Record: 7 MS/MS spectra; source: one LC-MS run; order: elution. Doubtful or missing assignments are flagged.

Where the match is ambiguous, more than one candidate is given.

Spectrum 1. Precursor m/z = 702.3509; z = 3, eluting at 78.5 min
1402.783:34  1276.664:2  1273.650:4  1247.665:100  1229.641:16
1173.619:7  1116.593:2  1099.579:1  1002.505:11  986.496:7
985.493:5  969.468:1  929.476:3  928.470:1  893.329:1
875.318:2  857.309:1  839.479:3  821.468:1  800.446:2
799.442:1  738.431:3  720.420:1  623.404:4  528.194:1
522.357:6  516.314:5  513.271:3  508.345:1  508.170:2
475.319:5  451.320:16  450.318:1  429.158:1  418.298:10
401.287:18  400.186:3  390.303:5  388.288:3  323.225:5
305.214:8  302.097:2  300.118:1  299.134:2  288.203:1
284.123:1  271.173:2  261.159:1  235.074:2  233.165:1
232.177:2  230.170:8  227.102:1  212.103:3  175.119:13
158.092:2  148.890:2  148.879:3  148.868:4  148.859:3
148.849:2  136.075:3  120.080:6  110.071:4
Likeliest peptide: M(+15.99)SASDPNSSIFLTDTAK(+304.21), 0.90
Elemental formula: C83[13C]7H146N20[15N]2O33S; Precursor error: -0.5 ppm; Protein's organism: Mus musculus
Assignments:
1402.783:34 [unassigned]  1276.664:2 [unassigned]  1273.650:4 [unassigned]  1247.665:100 [unassigned]  1229.641:16 [unassigned]
1173.619:7 [unassigned]  1116.593:2 [unassigned]  1099.579:1 [unassigned]  1002.505:11 [unassigned]  986.496:7 [unassigned]
985.493:5 [unassigned]  969.468:1 [unassigned]  929.476:3 [unassigned]  928.470:1 [unassigned]  893.329:1 [b9]
875.318:2 [b9-H2O]  857.309:1 [unassigned]  839.479:3 [y5]  821.468:1 [y5-H2O]  800.446:2 [unassigned]
799.442:1 [y12 2+]  738.431:3 [y4]  720.420:1 [y4-H2O]  623.404:4 [y3]  528.194:1 [unassigned]
522.357:6 [y2]  516.314:5 [unassigned]  513.271:3 [unassigned]  508.345:1 [unassigned]  508.170:2 [b5]
475.319:5 [unassigned]  451.320:16 [y1]  450.318:1 [unassigned]  429.158:1 [unassigned]  418.298:10 [unassigned]
401.287:18 [unassigned]  400.186:3 [unassigned]  390.303:5 [unassigned]  388.288:3 [unassigned]  323.225:5 [unassigned]
305.214:8 [cleaved tag]  302.097:2 [unassigned]  300.118:1 [unassigned]  299.134:2 [unassigned]  288.203:1 [unassigned]
284.123:1 [unassigned]  271.173:2 [unassigned]  261.159:1 [unassigned]  235.074:2 [b2]  233.165:1 [unassigned]
232.177:2 [unassigned]  230.170:8 [unassigned]  227.102:1 [unassigned]  212.103:3 [unassigned]  175.119:13 [unassigned]
158.092:2 [unassigned]  148.890:2 [unassigned]  148.879:3 [unassigned]  148.868:4 [unassigned]  148.859:3 [unassigned]
148.849:2 [unassigned]  136.075:3 [unassigned]  120.080:6 [imm. F]  110.071:4 [unassigned]

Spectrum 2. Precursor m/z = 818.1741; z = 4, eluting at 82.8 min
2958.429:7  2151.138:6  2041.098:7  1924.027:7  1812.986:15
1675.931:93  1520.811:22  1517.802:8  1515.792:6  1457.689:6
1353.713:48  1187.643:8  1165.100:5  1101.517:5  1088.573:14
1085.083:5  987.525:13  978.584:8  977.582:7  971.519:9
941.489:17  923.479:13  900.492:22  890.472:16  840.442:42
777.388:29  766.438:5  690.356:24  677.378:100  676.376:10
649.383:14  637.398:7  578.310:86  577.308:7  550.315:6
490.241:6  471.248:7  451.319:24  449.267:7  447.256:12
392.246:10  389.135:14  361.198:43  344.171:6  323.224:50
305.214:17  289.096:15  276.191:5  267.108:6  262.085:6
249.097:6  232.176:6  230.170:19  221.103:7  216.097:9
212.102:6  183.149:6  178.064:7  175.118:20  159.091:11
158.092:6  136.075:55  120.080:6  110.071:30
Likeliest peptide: (+304.21)-SGEVYTC(+57.02)QVEHPSLTDPVTVEWK(+304.21), 0.99
Elemental formula: C133[13C]14H227N31[15N]4O46S; Precursor error: +3.1 ppm
Assignments:
2958.429:7 [unassigned]  2151.138:6 [y16-H2O]  2041.098:7 [y15]  1924.027:7 [y14-H2O]  1812.986:15 [y13]
1675.931:93 [y12]  1520.811:22 [unassigned]  1517.802:8 [unassigned]  1515.792:6 [unassigned]  1457.689:6 [b10]
1353.713:48 [unassigned]  1187.643:8 [unassigned]  1165.100:5 [y17 2+]  1101.517:5 [b7]  1088.573:14 [unassigned]
1085.083:5 [y16 2+]  987.525:13 [unassigned]  978.584:8 [unassigned]  977.582:7 [unassigned]  971.519:9 [y14 2+]
941.489:17 [b6]  923.479:13 [b6-H2O]  900.492:22 [unassigned]  890.472:16 [unassigned]  840.442:42 [b5]
777.388:29 [unassigned]  766.438:5 [y3]  690.356:24 [unassigned]  677.378:100 [b4]  676.376:10 [unassigned]
649.383:14 [a4]  637.398:7 [y2]  578.310:86 [b3]  577.308:7 [unassigned]  550.315:6 [a3]
490.241:6 [unassigned]  471.248:7 [unassigned]  451.319:24 [y1]  449.267:7 [b2]  447.256:12 [unassigned]
392.246:10 [b1]  389.135:14 [unassigned]  361.198:43 [unassigned]  344.171:6 [unassigned]  323.224:50 [unassigned]
305.214:17 [cleaved tag]  289.096:15 [int(C(+57.02)Q)]  276.191:5 [unassigned]  267.108:6 [int(EH)]  262.085:6 [int(TC(+57.02))]
249.097:6 [int(EH-H2O)]  232.176:6 [unassigned]  230.170:19 [unassigned]  221.103:7 [unassigned]  216.097:9 [unassigned]
212.102:6 [unassigned]  183.149:6 [unassigned]  178.064:7 [unassigned]  175.118:20 [unassigned]  159.091:11 [imm. W]
158.092:6 [unassigned]  136.075:55 [imm. Y]  120.080:6 [unassigned]  110.071:30 [imm. H]

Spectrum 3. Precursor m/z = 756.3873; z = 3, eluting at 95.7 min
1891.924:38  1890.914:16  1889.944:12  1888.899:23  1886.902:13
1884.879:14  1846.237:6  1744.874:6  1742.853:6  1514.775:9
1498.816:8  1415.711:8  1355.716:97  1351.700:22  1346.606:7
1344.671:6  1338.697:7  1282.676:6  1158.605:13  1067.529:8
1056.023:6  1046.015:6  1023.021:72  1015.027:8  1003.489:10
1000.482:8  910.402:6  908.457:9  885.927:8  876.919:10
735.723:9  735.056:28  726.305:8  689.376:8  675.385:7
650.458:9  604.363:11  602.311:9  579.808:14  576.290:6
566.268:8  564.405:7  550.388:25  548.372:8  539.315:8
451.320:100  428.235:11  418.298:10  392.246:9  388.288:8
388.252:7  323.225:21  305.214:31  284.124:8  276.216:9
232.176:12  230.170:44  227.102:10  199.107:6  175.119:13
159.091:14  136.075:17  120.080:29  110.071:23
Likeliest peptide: (+304.21)-M(+15.99)ATEVAADALGEEWK(+304.21) + a sodium ion in place of a proton (+21.982 Da) (site open), 0.90
Protein's organism: Mus musculus
Assignments:
1891.924:38 [unassigned]  1890.914:16 [unassigned]  1889.944:12 [unassigned]  1888.899:23 [unassigned]  1886.902:13 [unassigned]
1884.879:14 [unassigned]  1846.237:6 [unassigned]  1744.874:6 [y13]  1742.853:6 [unassigned]  1514.775:9 [y11]
1498.816:8 [unassigned]  1415.711:8 [y10]  1355.716:97 [unassigned]  1351.700:22 [unassigned]  1346.606:7 [unassigned]
1344.671:6 [y9]  1338.697:7 [unassigned]  1282.676:6 [unassigned]  1158.605:13 [y7]  1067.529:8 [unassigned]
1056.023:6 [unassigned]  1046.015:6 [unassigned]  1023.021:72 [unassigned]  1015.027:8 [unassigned]  1003.489:10 [unassigned]
1000.482:8 [unassigned]  910.402:6 [unassigned]  908.457:9 [y14 2+]  885.927:8 [unassigned]  876.919:10 [unassigned]
735.723:9 [unassigned]  735.056:28 [parent-CH4SO 3+]  726.305:8 [unassigned]  689.376:8 [b4-CH4SO]  675.385:7 [unassigned]
650.458:9 [unassigned]  604.363:11 [unassigned]  602.311:9 [unassigned]  579.808:14 [y7 2+]  576.290:6 [unassigned]
566.268:8 [unassigned]  564.405:7 [unassigned]  550.388:25 [unassigned]  548.372:8 [unassigned]  539.315:8 [unassigned]
451.320:100 [y1]  428.235:11 [unassigned]  418.298:10 [unassigned]  392.246:9 [unassigned]  388.288:8 [unassigned]
388.252:7 [unassigned]  323.225:21 [unassigned]  305.214:31 [cleaved tag]  284.124:8 [unassigned]  276.216:9 [unassigned]
232.176:12 [unassigned]  230.170:44 [unassigned]  227.102:10 [unassigned]  199.107:6 [unassigned]  175.119:13 [unassigned]
159.091:14 [imm. W]  136.075:17 [unassigned]  120.080:29 [unassigned]  110.071:23 [unassigned]

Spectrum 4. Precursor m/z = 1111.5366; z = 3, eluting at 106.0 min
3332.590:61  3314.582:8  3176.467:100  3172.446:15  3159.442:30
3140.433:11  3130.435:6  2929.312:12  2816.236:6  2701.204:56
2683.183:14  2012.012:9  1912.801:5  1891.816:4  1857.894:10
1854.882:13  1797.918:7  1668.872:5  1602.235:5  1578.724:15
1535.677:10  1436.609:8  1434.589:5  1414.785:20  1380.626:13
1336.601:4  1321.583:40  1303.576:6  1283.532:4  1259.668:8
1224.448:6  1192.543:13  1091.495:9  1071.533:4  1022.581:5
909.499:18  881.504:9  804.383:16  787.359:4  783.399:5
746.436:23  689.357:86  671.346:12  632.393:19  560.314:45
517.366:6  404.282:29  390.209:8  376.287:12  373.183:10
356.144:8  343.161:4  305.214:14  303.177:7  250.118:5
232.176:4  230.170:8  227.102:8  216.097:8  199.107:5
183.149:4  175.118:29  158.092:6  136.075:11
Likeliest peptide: (+304.21)-VLDNYLTSPLPEEVDETSAEDEGISQR with a sodium ion in place of a proton (+21.982 Da) (unlocalised), 0.90
Protein's organism: Mus musculus
Assignments:
3332.590:61 [parent]  3314.582:8 [unassigned]  3176.467:100 [unassigned]  3172.446:15 [unassigned]  3159.442:30 [unassigned]
3140.433:11 [unassigned]  3130.435:6 [unassigned]  2929.312:12 [y26]  2816.236:6 [y25]  2701.204:56 [y24]
2683.183:14 [y24-H2O]  2012.012:9 [b15]  1912.801:5 [y17]  1891.816:4 [unassigned]  1857.894:10 [unassigned]
1854.882:13 [unassigned]  1797.918:7 [b13]  1668.872:5 [b12]  1602.235:5 [unassigned]  1578.724:15 [unassigned]
1535.677:10 [y14]  1436.609:8 [y13]  1434.589:5 [unassigned]  1414.785:20 [unassigned]  1380.626:13 [unassigned]
1336.601:4 [unassigned]  1321.583:40 [y12]  1303.576:6 [y12-H2O]  1283.532:4 [unassigned]  1259.668:8 [unassigned]
1224.448:6 [unassigned]  1192.543:13 [y11]  1091.495:9 [y10]  1071.533:4 [unassigned]  1022.581:5 [b6]
909.499:18 [b5]  881.504:9 [a5]  804.383:16 [y7]  787.359:4 [y7-NH3]  783.399:5 [unassigned]
746.436:23 [b4]  689.357:86 [y6]  671.346:12 [y6-H2O]  632.393:19 [b3]  560.314:45 [y5]
517.366:6 [b2]  404.282:29 [b1]  390.209:8 [y3]  376.287:12 [a1]  373.183:10 [y3-NH3]
356.144:8 [unassigned]  343.161:4 [int(LDN)]  305.214:14 [cleaved tag]  303.177:7 [y2]  250.118:5 [unassigned]
232.176:4 [unassigned]  230.170:8 [unassigned]  227.102:8 [unassigned]  216.097:8 [int(SQ)]  199.107:5 [unassigned]
183.149:4 [unassigned]  175.118:29 [y1]  158.092:6 [y1-NH3]  136.075:11 [imm. Y]

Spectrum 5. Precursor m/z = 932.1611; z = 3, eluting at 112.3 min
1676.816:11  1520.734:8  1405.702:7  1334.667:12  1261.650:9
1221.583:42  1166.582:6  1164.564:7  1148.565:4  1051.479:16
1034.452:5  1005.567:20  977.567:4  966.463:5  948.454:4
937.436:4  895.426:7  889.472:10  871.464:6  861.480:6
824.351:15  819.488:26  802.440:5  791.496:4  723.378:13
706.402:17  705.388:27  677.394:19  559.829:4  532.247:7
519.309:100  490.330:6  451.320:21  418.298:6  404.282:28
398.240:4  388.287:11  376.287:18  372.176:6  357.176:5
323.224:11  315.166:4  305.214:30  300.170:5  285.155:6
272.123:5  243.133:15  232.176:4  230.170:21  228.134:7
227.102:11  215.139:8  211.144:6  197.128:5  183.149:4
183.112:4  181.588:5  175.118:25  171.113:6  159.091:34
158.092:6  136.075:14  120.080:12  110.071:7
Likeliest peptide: K(+304.21)GSELWLGVDALGLNIYEQNDR, 0.90; alternatively (+304.21)-KGSELWLGVDALGLNIYEQNDR, 0.10
The fragments leave the site open.
Elemental formula: C118[13C]7H197N31[15N]2O39; Precursor error: -0.3 ppm; Protein's organism: Mus musculus
Assignments (top candidate):
1676.816:11 [y15]  1520.734:8 [y13]  1405.702:7 [y12]  1334.667:12 [y11]  1261.650:9 [unassigned]
1221.583:42 [y10]  1166.582:6 [unassigned]  1164.564:7 [y9]  1148.565:4 [unassigned]  1051.479:16 [y8]
1034.452:5 [y8-NH3]  1005.567:20 [b6]  977.567:4 [a6]  966.463:5 [unassigned]  948.454:4 [unassigned]
937.436:4 [y7]  895.426:7 [unassigned]  889.472:10 [unassigned]  871.464:6 [unassigned]  861.480:6 [unassigned]
824.351:15 [y6]  819.488:26 [b5]  802.440:5 [unassigned]  791.496:4 [a5]  723.378:13 [unassigned]
706.402:17 [b4]  705.388:27 [unassigned]  677.394:19 [unassigned]  559.829:4 [b7 2+]  532.247:7 [y4]
519.309:100 [unassigned]  490.330:6 [b2]  451.320:21 [unassigned]  418.298:6 [unassigned]  404.282:28 [unassigned]
398.240:4 [int(LGLN)]  388.287:11 [unassigned]  376.287:18 [unassigned]  372.176:6 [unassigned]  357.176:5 [int(DALG)]
323.224:11 [unassigned]  315.166:4 [unassigned]  305.214:30 [cleaved tag]  300.170:5 [unassigned]  285.155:6 [int(GLN)]
272.123:5 [int(GVD)]  243.133:15 [unassigned]  232.176:4 [unassigned]  230.170:21 [unassigned]  228.134:7 [unassigned]
227.102:11 [unassigned]  215.139:8 [unassigned]  211.144:6 [unassigned]  197.128:5 [unassigned]  183.149:4 [unassigned]
183.112:4 [unassigned]  181.588:5 [unassigned]  175.118:25 [y1]  171.113:6 [unassigned]  159.091:34 [imm. W]
158.092:6 [y1-NH3]  136.075:14 [imm. Y]  120.080:12 [unassigned]  110.071:7 [unassigned]

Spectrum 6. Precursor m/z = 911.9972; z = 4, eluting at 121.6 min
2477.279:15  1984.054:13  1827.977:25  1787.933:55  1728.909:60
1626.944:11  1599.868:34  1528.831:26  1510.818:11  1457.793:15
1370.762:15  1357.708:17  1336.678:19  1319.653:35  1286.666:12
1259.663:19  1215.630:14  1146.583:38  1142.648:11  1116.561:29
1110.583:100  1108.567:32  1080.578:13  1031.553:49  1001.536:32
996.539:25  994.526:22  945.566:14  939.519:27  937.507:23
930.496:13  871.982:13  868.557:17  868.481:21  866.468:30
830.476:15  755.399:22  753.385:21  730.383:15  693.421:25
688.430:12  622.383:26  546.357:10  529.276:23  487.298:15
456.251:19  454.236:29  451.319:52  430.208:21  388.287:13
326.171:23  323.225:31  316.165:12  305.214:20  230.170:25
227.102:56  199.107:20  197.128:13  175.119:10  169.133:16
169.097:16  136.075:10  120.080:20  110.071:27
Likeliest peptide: (+304.21)-AAVAASGLNTVLEGDGQFTLLAPTNEAFEK(+304.21) with an M+2 precursor, 0.60
Assignments:
2477.279:15 [unassigned]  1984.054:13 [unassigned]  1827.977:25 [unassigned]  1787.933:55 [unassigned]  1728.909:60 [unassigned]
1626.944:11 [unassigned]  1599.868:34 [unassigned]  1528.831:26 [unassigned]  1510.818:11 [unassigned]  1457.793:15 [unassigned]
1370.762:15 [unassigned]  1357.708:17 [unassigned]  1336.678:19 [unassigned]  1319.653:35 [unassigned]  1286.666:12 [unassigned]
1259.663:19 [unassigned]  1215.630:14 [unassigned]  1146.583:38 [unassigned]  1142.648:11 [b10-H2O]  1116.561:29 [unassigned]
1110.583:100 [unassigned]  1108.567:32 [unassigned]  1080.578:13 [unassigned]  1031.553:49 [unassigned]  1001.536:32 [unassigned]
996.539:25 [unassigned]  994.526:22 [unassigned]  945.566:14 [b8]  939.519:27 [unassigned]  937.507:23 [unassigned]
930.496:13 [unassigned]  871.982:13 [unassigned]  868.557:17 [unassigned]  868.481:21 [unassigned]  866.468:30 [unassigned]
830.476:15 [unassigned]  755.399:22 [unassigned]  753.385:21 [unassigned]  730.383:15 [unassigned]  693.421:25 [unassigned]
688.430:12 [b5]  622.383:26 [unassigned]  546.357:10 [b3]  529.276:23 [unassigned]  487.298:15 [unassigned]
456.251:19 [unassigned]  454.236:29 [unassigned]  451.319:52 [y1]  430.208:21 [unassigned]  388.287:13 [unassigned]
326.171:23 [unassigned]  323.225:31 [unassigned]  316.165:12 [unassigned]  305.214:20 [cleaved tag]  230.170:25 [unassigned]
227.102:56 [unassigned]  199.107:20 [unassigned]  197.128:13 [unassigned]  175.119:10 [unassigned]  169.133:16 [unassigned]
169.097:16 [unassigned]  136.075:10 [unassigned]  120.080:20 [imm. F]  110.071:27 [unassigned]

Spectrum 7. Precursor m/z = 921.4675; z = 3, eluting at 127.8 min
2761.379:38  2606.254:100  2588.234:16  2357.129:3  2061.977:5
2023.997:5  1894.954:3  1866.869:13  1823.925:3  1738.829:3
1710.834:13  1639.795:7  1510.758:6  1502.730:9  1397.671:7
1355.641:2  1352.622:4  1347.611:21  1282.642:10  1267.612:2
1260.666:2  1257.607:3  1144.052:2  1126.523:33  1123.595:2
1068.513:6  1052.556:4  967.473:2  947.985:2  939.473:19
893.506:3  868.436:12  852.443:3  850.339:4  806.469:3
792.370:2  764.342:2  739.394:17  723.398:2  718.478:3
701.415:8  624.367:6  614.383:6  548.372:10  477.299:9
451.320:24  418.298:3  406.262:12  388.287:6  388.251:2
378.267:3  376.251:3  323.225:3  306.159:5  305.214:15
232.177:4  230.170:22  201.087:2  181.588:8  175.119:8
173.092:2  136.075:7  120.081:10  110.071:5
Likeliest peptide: (+304.21)-TAFDEAIAELDTLSEESYK(+304.21) and a sodium ion in place of a proton (+21.982 Da), position not fixed by the fragments, 0.90
Protein's organism: Mus musculus
Assignments:
2761.379:38 [unassigned]  2606.254:100 [unassigned]  2588.234:16 [unassigned]  2357.129:3 [y18]  2061.977:5 [b16]
2023.997:5 [y15]  1894.954:3 [y14]  1866.869:13 [unassigned]  1823.925:3 [y13]  1738.829:3 [unassigned]
1710.834:13 [y12]  1639.795:7 [y11]  1510.758:6 [y10]  1502.730:9 [unassigned]  1397.671:7 [y9]
1355.641:2 [unassigned]  1352.622:4 [unassigned]  1347.611:21 [unassigned]  1282.642:10 [y8]  1267.612:2 [unassigned]
1260.666:2 [unassigned]  1257.607:3 [unassigned]  1144.052:2 [unassigned]  1126.523:33 [unassigned]  1123.595:2 [b8]
1068.513:6 [y6]  1052.556:4 [b7]  967.473:2 [unassigned]  947.985:2 [y14 2+]  939.473:19 [b6]
893.506:3 [unassigned]  868.436:12 [b5]  852.443:3 [y4]  850.339:4 [unassigned]  806.469:3 [unassigned]
792.370:2 [unassigned]  764.342:2 [unassigned]  739.394:17 [b4]  723.398:2 [unassigned]  718.478:3 [unassigned]
701.415:8 [y3]  624.367:6 [b3]  614.383:6 [y2]  548.372:10 [unassigned]  477.299:9 [b2]
451.320:24 [y1]  418.298:3 [unassigned]  406.262:12 [b1]  388.287:6 [unassigned]  388.251:2 [unassigned]
378.267:3 [a1]  376.251:3 [unassigned]  323.225:3 [unassigned]  306.159:5 [unassigned]  305.214:15 [cleaved tag]
232.177:4 [unassigned]  230.170:22 [unassigned]  201.087:2 [unassigned]  181.588:8 [unassigned]  175.119:8 [unassigned]
173.092:2 [unassigned]  136.075:7 [imm. Y]  120.081:10 [imm. F]  110.071:5 [unassigned]

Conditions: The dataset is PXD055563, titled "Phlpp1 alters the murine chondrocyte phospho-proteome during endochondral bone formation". The sample derives from Mus musculus. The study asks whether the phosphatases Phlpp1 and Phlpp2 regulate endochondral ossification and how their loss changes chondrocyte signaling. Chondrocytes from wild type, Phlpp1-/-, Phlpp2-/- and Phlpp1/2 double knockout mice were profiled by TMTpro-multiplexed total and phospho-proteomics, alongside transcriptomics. Digestion enzyme: trypsin. Acquisition was done on Orbitrap Fusion Lumos.